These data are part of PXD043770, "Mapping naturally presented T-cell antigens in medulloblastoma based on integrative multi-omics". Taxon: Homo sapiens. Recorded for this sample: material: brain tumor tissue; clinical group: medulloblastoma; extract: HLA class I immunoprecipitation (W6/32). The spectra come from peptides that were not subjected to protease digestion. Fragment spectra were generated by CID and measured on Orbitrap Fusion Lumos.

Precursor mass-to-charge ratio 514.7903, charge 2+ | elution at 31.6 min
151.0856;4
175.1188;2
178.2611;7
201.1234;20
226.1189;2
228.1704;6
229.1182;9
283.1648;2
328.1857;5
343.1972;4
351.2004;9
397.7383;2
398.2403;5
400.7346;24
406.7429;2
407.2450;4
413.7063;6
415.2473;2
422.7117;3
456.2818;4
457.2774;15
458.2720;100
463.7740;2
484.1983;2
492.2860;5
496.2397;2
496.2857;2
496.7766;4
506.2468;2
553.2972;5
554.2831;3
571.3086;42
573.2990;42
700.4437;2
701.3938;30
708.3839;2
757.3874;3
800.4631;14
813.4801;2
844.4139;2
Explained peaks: y1 +R = 175.12, y4 +PVS = 458.27, y5 +D = 573.30, y6 +K = 701.39, y6^2+ = 351.20, y7 +V = 800.46, y7^2+ = 400.73, y8^2+ +I = 457.28, b2 +DI = 229.12, b3 +V = 328.19, b4 +K = 456.28, b5 +D = 571.31, b5-18 = 553.30, b5-17 = 554.28, a2 = 201.12, int VK = 228.17, int VKD = 343.20
Sequences that fit: {"DIVKDPVSR": "confident, 99%"}
Mods: none
Molecular formula: C44H77N13O15
Calculated mass: 1027.5662 Da
Error: -0.2 ppm
Share of listed intensity explained: 83%
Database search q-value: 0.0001
Precursor neutral mass: 1027.566 Da